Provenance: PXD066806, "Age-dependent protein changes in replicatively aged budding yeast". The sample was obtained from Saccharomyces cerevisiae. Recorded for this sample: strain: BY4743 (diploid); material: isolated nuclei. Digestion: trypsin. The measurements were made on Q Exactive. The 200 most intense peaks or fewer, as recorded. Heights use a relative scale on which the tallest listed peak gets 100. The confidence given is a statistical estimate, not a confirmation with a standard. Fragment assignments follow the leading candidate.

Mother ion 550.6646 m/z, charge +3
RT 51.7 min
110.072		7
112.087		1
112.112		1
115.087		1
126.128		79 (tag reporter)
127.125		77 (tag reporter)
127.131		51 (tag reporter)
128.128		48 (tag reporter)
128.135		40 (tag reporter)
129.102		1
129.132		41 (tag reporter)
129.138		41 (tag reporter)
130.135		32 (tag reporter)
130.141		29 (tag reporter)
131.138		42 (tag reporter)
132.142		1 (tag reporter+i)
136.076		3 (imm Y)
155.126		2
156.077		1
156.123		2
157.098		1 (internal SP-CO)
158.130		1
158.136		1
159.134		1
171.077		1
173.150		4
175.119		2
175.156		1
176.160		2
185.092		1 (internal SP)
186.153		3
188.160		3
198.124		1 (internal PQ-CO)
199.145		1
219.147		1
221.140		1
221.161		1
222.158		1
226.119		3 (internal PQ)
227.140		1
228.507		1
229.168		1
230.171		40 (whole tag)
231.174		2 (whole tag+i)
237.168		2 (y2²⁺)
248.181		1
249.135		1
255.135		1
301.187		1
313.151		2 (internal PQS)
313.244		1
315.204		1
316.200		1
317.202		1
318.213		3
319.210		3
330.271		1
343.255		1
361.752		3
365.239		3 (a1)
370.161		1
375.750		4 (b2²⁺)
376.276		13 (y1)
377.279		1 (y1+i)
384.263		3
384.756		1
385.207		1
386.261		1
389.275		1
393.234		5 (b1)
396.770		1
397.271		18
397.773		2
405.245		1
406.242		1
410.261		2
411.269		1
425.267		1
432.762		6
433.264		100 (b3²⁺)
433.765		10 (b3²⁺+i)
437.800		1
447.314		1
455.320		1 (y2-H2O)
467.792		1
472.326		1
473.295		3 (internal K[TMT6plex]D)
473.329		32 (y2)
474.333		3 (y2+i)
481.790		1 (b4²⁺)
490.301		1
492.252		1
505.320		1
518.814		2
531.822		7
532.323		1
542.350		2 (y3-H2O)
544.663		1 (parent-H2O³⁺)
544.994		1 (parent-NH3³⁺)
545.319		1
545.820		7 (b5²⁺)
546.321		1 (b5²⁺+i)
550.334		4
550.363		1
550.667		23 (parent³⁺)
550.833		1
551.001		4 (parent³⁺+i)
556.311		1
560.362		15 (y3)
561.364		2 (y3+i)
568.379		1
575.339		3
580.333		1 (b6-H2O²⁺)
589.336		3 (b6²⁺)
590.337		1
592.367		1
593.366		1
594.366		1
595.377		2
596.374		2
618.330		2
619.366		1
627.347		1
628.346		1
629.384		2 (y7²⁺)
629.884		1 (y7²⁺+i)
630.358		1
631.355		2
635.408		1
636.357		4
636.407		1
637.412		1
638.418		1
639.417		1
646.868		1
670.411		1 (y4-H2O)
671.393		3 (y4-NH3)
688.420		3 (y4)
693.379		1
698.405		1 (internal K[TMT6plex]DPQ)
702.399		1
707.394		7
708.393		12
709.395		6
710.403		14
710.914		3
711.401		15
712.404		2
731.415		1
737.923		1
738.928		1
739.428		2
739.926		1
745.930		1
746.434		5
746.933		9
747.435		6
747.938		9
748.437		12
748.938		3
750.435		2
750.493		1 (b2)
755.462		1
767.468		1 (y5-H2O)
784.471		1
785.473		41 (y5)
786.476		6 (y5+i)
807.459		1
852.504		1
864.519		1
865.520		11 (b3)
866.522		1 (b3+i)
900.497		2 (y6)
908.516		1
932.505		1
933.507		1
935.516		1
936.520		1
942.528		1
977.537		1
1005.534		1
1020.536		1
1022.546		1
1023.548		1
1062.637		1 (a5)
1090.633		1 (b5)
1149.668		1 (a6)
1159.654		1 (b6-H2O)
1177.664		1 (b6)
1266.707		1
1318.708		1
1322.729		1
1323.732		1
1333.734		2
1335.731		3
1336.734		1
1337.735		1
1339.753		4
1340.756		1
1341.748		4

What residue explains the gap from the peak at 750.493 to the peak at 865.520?
Gap 115.027: aspartate (D), residue mass 115.027.

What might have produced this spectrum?
[TMT6plex]-YK[TMT6plex]DPQSPK[TMT6plex]
How sure: firm, 99%

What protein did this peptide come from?
Sphingolipid long chain base-responsive protein PIL1 (PIL1, P53252), residues 158 to 165.

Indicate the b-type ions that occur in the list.
b1, b2, b3, b4, b5 and b6.